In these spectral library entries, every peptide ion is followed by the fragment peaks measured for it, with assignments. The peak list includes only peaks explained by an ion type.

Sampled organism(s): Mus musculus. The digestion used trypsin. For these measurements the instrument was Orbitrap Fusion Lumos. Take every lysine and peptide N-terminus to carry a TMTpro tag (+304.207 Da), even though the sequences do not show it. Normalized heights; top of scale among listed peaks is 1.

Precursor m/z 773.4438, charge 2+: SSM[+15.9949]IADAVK
mass=305.214, height=0.50 = cleaved tag
mass=392.245, height=0.22 = b1
mass=451.319, height=1.00 = y1
mass=550.389, height=0.29 = y2
mass=562.315, height=0.27 = b3-CH4SO
mass=621.426, height=0.74 = y3
mass=626.315, height=0.22 = b3
mass=675.400, height=0.31 = b4-CH4SO
mass=736.452, height=0.26 = y4
mass=746.437, height=0.29 = b5-CH4SO
mass=807.489, height=0.45 = y5
mass=810.439, height=0.17 = b5
mass=861.465, height=0.70 = b6-CH4SO
mass=920.582, height=0.16 = y6
mass=925.459, height=0.27 = b6
mass=932.505, height=0.56 = b7-CH4SO
mass=996.492, height=0.15 = b7
mass=1031.570, height=0.47 = b8-CH4SO
mass=1090.646, height=0.15 = y8-CH4SO
Estimated probability: 99%